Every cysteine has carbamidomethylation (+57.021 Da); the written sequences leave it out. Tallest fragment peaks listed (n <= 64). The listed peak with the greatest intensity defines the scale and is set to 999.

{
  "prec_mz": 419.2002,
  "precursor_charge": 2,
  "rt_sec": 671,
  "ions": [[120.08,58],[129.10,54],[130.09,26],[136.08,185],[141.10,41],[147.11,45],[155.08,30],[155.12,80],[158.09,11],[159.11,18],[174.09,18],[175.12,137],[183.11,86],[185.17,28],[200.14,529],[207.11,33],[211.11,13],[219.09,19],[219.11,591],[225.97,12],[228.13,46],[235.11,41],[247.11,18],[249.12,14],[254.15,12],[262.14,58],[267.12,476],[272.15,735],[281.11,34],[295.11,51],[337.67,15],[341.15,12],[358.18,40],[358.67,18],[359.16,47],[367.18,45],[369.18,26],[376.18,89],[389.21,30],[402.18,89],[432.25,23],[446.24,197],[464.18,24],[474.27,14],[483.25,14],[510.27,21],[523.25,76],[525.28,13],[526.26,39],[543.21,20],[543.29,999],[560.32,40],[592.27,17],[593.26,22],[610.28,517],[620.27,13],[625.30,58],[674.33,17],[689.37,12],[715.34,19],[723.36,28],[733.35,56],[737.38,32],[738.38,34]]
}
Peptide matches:
  YMPGVDR	0.99
Formula: C36H56N10O11S
Precursor mass error: +0.9 ppm
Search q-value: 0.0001
Order taken from the database: V5-D6
Peak assignments: 175.12 is y1 | 389.21 is y3 | 446.24 is y4 | 543.29 is y5 | 272.15 is y5(2+) | 674.33 is y6 | 337.67 is y6(2+) | 295.11 is b2 | 158.09 is y1-NH3 | 525.28 is y5-H2O | 526.26 is y5-NH3 | 267.12 is a2 | 155.08 is PG internal | 254.15 is PGV internal | 136.08 is Y immonium

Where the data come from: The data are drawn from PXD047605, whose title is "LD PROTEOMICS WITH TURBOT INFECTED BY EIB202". Sample source (organism): Scophthalmus maximus. Recorded for this sample: material: liver lipid droplets; time: 48 hours post-injection; treatment: PBS injection (control). Proteins were subjected to digestion with trypsin. MS instrument: Q Exactive HF | fragmentation: HCD.